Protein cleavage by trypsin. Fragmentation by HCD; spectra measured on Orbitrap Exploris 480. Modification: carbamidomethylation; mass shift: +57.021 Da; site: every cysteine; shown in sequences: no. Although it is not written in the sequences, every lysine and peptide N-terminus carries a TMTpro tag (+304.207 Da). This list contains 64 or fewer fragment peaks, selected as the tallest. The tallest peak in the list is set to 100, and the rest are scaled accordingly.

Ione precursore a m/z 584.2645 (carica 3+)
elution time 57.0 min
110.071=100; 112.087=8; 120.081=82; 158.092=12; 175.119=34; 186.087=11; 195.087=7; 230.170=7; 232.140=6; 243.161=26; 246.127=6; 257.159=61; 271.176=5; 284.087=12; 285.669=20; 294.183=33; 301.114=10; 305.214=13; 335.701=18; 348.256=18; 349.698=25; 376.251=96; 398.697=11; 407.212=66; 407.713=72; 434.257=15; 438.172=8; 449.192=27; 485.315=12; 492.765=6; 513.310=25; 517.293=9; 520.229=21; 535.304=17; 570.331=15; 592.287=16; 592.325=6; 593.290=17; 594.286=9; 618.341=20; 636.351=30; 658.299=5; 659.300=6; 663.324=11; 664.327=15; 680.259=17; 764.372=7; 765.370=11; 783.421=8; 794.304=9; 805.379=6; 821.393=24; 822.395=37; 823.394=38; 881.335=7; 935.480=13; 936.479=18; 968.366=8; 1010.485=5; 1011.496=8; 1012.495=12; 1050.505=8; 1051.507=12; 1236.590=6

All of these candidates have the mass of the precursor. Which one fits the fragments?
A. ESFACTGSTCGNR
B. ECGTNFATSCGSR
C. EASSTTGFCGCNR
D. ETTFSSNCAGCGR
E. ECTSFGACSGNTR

D: ETTFSSNCAGCGR.

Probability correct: 99%
Fragment matches: 120.081 is Imm-F, 175.119 is y1, 636.351 is b3, 449.192 is y4, 520.229 is y5, 618.341 is b3-18, 535.304 is b2, 680.259 is y6, 434.257 is b1, 305.214 is intact tag, 158.092 is y1-17, 794.304 is y7, 517.293 is b2-18, 783.421 is b4, 112.087 is Imm-R-17, 968.366 is y9, 881.335 is y8, 232.140 is y2